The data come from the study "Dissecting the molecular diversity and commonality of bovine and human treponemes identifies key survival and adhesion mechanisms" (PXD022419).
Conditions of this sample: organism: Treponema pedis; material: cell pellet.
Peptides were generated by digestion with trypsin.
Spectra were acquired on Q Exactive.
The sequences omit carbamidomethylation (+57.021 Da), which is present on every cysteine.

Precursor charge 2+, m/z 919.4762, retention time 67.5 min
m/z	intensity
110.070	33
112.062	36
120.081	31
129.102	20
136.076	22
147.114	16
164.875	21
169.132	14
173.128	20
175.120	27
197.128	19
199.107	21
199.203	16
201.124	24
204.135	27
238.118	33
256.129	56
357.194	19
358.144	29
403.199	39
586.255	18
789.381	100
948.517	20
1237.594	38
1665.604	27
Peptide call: VPGTFVFLSTPMEIDGK - 90%
PTMs: none
Intensity explained: 58%
Bond coverage: 5 of 16
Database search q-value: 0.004
Observed mass: 1836.938 Da
Order taken from the database: V1-P2, G3-S9, P11-D15
Ions assigned: 120.081 is imm(F) | 129.102 is y(1)-H2O+ | 147.114 is y(1)+ | 169.132 is a(2)+ | 197.128 is b(2)+ | 204.135 is y(2)+ | 238.118 is int(PGT-H2O) | 256.129 is int(PGT) | 358.144 is int(PME) | 403.199 is int(PGTF) | 586.255 is int(PMEID) | 789.381 is y(7)+ | 948.517 is b(9)+